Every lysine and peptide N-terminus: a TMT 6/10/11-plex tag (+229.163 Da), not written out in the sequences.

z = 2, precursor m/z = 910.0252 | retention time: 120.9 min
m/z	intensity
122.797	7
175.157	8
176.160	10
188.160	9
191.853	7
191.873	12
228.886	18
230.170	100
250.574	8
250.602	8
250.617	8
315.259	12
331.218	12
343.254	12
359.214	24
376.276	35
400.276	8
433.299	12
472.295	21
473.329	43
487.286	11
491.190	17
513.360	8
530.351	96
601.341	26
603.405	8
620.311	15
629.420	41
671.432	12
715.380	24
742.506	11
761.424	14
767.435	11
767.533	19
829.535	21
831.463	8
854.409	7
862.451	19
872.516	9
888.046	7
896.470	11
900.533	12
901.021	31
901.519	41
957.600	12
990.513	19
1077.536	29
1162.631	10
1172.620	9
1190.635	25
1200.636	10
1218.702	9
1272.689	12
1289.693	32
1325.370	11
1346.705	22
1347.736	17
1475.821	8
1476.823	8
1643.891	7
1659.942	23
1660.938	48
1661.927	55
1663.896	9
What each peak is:
* 376.276 = y1 +K
* 473.329 = y2 +P
* 530.351 = y3 +G
* 629.420 = y4 +V
* 742.506 = y5 +I
* 829.535 = y6 +S
* 957.600 = y7 +Q
* 1218.702 = y9 +NF
* 1347.736 = y10 +E
* 359.214 = b1 +E
* 472.295 = b2 +L
* 601.341 = b3 +E
* 715.380 = b4 +N
* 862.451 = b5 +F
* 990.513 = b6 +Q
* 1077.536 = b7 +S
* 1190.635 = b8 +I
* 1289.693 = b9 +V
* 1346.705 = b10 +G
* 1172.620 = b8-H2O
* 331.218 = a1
* 1162.631 = a8
* 901.021 = parent-H2O++
* 901.519 = parent-NH3++
* 230.170 = whole tag
Best hit: ELENFQSIVGPK (0.99)
Elemental formula: C77[13C]8H137N17[15N]2O24
Precursor mass error: +3.6 ppm
Share of listed intensity explained: 59%
Backbone bonds with an ion: 11 of 11
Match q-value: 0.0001
Residues whose order the peaks leave open: none

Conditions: Origin (species): Lacticaseibacillus rhamnosus. Protease used: trypsin. Ion dissociation was performed by HCD.